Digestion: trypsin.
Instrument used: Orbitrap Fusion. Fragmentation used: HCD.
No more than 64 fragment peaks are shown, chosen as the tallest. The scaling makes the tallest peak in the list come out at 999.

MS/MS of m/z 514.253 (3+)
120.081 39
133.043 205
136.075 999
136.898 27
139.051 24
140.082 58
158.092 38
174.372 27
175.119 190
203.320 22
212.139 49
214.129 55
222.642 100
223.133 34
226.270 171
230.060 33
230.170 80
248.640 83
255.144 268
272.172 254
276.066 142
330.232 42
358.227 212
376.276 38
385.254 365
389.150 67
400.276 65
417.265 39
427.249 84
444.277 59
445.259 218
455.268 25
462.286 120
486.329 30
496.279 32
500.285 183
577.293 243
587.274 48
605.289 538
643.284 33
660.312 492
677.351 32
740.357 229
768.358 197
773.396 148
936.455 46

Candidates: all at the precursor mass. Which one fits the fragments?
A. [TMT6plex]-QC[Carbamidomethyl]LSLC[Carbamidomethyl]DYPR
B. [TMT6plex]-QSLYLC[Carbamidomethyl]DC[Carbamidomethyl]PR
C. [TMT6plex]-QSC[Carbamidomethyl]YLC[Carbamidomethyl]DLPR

Option C.

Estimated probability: 99%
Peaks accounted for:
- 136.075: immonium Y
- 605.289: b3
- 660.312: y5
- 385.254: y3
- 255.144: y2-NH3
- 272.172: y2
- 577.293: a3
- 740.357: a4
- 445.259: b2
- 358.227: b1
- 133.043: immonium C(cam)
- 768.358: b4
- 175.119: y1
- 500.285: y4
- 773.396: y6
- 276.066: internal C[Carbamidomethyl]D
- 427.249: b2-H2O
- 230.170: whole tag
- 389.150: internal LC[Carbamidomethyl]D
- 587.274: b3-H2O
- 936.455: y7
- 330.232: a1
- 417.265: a2
- 158.092: y1-NH3
- 643.284: y5-NH3